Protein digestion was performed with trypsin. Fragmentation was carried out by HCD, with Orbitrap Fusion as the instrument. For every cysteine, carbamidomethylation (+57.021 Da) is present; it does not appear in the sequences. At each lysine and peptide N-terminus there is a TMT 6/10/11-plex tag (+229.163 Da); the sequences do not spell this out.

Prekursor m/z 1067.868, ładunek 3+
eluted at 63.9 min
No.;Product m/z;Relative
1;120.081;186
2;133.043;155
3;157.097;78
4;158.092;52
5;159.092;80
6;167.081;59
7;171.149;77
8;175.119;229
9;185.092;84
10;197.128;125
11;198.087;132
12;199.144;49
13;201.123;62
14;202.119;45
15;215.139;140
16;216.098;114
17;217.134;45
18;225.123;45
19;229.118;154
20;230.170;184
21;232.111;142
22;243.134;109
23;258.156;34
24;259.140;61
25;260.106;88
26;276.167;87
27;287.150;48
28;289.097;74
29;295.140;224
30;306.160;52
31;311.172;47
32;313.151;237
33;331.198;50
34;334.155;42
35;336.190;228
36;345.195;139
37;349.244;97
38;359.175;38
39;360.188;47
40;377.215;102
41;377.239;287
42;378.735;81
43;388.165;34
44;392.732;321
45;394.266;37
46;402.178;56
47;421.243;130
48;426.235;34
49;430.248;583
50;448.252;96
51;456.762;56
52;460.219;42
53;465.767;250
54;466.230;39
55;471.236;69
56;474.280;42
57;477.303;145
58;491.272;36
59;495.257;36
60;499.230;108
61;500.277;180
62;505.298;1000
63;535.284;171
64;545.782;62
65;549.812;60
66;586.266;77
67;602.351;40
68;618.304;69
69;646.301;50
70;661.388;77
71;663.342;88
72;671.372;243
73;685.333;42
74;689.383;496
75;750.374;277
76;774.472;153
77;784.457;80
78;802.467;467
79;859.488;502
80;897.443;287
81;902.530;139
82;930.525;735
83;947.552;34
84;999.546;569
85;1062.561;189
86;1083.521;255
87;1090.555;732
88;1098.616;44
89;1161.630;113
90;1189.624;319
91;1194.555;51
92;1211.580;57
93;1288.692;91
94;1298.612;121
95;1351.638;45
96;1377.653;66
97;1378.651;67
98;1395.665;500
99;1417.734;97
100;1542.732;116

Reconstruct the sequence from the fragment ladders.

Neutral precursor mass: 3200.582 Da, from m/z 1067.868 at charge 3+.

Series: y; read from: C-terminus; start: water plus a proton (19.018):
y1 175.119: +156.101 = R
y2 276.167: +101.048 = T
y3 377.215: +101.048 = T
y4 448.252: +71.037 = A
y5 535.284: +87.032 = S
y6 663.342: +128.058 = Q
y7 750.374: +87.032 = S
y8 897.443: +147.069 = F
y9 1083.521: +186.078 = W
y10 1211.580: +128.059 = Q
y11 1298.612: +87.032 = S
y12 1395.665: +97.053 = P
y13 1542.732: +147.067 = F
MH+ exceeds the last y ion by 1658.86, corresponding to a gap that this step does not resolve

b series, reading in from the N-terminus, initial value a proton (1.007):
b1 377.239: +376.232 = F with the terminal +229.16
b2 505.298: +128.059 = Q
b3 602.351: +97.053 = P
b4 689.383: +87.032 = S
b5 802.467: +113.084 = L/I
b6 859.488: +57.021 = G
b7 930.525: +71.037 = A
b8 1090.555: +160.030 = C(+57.02)
b9 1189.624: +99.069 = V
b10 1288.692: +99.068 = V
b11 1417.734: +129.042 = E

Joining the ladders at b 1417.734 and y 1542.732: 242.13 = a gap that fits E + L/I (order open)

The steps fix FQPSLGACVVE(242.13 Da)FPSQWFSQSATTR, where a mass stands for residues that they leave open. Mass does not tell L from I, so L stands for either.

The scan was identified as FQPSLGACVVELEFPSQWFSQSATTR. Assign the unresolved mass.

Gap 242.13 -> LE (242.127)
The whole peptide comes to 3200.580 Da, against 3200.582 measured.

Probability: 99%
Peak identities: immonium F (120.081), immonium C(cam) (133.043), int PS-CO (157.097), y1-NH3 (158.092), immonium W (159.092), int PS-H2O (167.081), int VV-CO (171.149), y1 (175.119), int PS (185.092), int SQ-H2O (198.087), int VV (199.144), int SL (201.123), int EL-CO (215.139), int SQ (216.098), int EL-H2O (225.123), int VE (229.118), whole tag (230.170), int CV-CO (232.111), int EL (243.134), y2-H2O (258.156), y2-NH3 (259.140), int CV (260.106), y2 (276.167), int GAC (289.097), int QPS-H2O (295.140), int WF-CO (306.160), int QPS (313.151), int WF (334.155), a1 (349.244), int CVV (359.175), y3-NH3 (360.188), y3 (377.215), b1 (377.239), int GACV (388.165), int SQW (402.178), int QPSL (426.235), y4 (448.252), int FPSQ (460.219), a2 (477.303), int PSQW (499.230), b2 (505.298), y5 (535.284), int PSLGAC (586.266), b3 (602.351), int PSQWF (646.301), a4 (661.388), y6 (663.342), b4-H2O (671.372), b4 (689.383), y7 (750.374), a5 (774.472), b5-H2O (784.457), b5 (802.467), b6 (859.488), y8 (897.443), a7 (902.530), b7 (930.525), a8 (1062.561), y9 (1083.521), b8 (1090.555), a9 (1161.630), b9 (1189.624), y10-NH3 (1194.555), y10 (1211.580), b10 (1288.692), y11 (1298.612), y12-H2O (1377.653), y12-H2O 13C (1378.651), y12 (1395.665), b11 (1417.734), y13 (1542.732)